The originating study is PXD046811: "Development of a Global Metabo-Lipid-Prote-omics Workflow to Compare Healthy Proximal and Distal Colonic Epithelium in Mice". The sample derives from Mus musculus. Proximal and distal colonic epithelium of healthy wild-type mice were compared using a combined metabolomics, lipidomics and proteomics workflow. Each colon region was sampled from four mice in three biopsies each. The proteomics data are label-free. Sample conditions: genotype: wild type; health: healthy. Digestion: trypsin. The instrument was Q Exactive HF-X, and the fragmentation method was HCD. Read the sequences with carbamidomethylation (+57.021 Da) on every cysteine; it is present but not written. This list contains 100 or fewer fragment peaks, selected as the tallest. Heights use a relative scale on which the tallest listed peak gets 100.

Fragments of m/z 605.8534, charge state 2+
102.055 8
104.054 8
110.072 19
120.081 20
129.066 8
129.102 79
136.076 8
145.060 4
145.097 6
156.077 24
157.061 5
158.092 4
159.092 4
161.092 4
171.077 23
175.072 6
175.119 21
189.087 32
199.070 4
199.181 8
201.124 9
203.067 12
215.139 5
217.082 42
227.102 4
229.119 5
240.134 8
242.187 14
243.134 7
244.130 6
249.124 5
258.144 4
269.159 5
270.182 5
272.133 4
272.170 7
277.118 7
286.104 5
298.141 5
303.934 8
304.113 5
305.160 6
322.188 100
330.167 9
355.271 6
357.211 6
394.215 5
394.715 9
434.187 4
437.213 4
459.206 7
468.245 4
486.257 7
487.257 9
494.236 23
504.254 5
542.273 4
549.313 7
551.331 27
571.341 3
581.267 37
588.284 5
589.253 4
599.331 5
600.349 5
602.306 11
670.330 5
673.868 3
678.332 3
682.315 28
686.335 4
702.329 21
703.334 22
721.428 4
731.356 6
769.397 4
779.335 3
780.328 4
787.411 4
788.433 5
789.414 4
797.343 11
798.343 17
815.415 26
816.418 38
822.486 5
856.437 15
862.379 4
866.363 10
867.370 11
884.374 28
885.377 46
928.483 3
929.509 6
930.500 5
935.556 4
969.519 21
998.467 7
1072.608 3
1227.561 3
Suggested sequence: LKLSVQCLLH (good, 90%)
PTMs: only the fixed ones; Formula: C54H95N15O14S; Calculated mass: 1209.6904 Da; Precursor mass error: +1.6 ppm; Bonds covered: 8 of 9; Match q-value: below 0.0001; Protein's organism: Mus musculus; Measured neutral mass: 1209.692 Da; Order taken from the database: C7-L8
Fragment annotation:
156.077	y1
969.519	y8
110.072	Imm-H
856.437	y7
242.187	b2
549.313	y9²⁺
355.271	b3
269.159	y2
670.330	y5
769.397	y6
542.273	y4
Likely co-fragmented peptide: TDLEKDIISDTSGDFR (3+, m/z 604.63): y1 175.119, b2 217.082, y2 322.188, b3 330.167, y3 437.213, b4 459.206, y4 494.236, y5 581.267, y6 682.315, b6 702.329, y7 797.343, b7 815.415, y8 884.374